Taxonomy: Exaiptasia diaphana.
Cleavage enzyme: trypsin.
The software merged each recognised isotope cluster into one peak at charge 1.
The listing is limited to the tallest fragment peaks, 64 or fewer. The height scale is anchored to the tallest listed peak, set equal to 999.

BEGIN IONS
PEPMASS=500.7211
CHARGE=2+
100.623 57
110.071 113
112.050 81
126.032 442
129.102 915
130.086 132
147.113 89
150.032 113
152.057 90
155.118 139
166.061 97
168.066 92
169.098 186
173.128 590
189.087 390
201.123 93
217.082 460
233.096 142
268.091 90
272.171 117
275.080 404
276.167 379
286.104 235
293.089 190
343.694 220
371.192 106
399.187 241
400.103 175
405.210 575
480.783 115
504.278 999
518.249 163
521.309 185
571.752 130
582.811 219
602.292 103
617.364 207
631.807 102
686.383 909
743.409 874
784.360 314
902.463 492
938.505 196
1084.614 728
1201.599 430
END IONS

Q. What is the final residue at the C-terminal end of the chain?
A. Arginine (R)

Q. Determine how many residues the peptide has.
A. A total of 8 residues.

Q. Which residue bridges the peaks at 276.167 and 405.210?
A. Observed difference: 129.043. Matching residue: glutamate (E). Residue mass: 129.043.

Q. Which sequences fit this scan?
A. SES[Phospho]LVETR
Match probability: 99%
Alternatives: none found

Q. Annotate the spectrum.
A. [(189.087, "a2"), (217.082, "b2"), (276.167, "y2"), (286.104, "b3-98"), (343.694, "y6-98^2+"), (399.187, "b4-98"), (405.210, "y3"), (504.278, "y4"), (617.364, "y5"), (686.383, "y6-98"), (784.360, "y6")]

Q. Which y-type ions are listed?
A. y2, y3, y4, y5 and y6.

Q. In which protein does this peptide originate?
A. HECT-type E3 ubiquitin transferase (A0A913Y1G1), residues 946 to 953.